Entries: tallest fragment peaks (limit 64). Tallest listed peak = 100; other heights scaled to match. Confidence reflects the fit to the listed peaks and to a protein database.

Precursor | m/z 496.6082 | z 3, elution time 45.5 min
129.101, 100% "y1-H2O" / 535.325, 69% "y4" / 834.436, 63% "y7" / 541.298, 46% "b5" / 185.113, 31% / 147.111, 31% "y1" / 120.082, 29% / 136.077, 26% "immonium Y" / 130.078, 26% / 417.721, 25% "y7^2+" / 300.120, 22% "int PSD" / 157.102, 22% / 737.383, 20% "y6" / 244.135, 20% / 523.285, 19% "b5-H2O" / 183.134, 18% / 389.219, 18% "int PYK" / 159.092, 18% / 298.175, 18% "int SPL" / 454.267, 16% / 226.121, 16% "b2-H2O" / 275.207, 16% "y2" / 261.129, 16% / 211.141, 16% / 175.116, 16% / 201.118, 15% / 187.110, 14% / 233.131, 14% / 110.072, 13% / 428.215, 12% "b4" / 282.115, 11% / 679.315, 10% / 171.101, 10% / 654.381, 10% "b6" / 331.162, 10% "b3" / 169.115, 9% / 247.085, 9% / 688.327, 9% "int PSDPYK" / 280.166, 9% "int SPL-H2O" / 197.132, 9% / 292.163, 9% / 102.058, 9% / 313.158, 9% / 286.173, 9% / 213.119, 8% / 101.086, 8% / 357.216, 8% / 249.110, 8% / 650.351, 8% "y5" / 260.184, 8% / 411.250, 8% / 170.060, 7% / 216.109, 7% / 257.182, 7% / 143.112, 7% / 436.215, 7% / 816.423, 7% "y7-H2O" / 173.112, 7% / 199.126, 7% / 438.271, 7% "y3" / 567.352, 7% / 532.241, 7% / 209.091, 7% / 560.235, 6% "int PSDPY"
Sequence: DKSPLLPSDPYKK
Estimated probability: 0.99
Formula: C68H110N16O21 | Cleavages seen: 10 of 12 | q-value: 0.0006 | Protein: Glutathione S-transferase (LOC102602024, M1B690) | Organism: Solanum tuberosum | Measured neutral mass: 1486.803 Da

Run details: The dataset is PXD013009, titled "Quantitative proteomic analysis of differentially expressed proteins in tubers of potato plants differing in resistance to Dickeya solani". The biological material was derived from Solanum tuberosum. Recorded for this sample: material: tuber tissue. The proteins had been digested by trypsin. The data come from Q Exactive.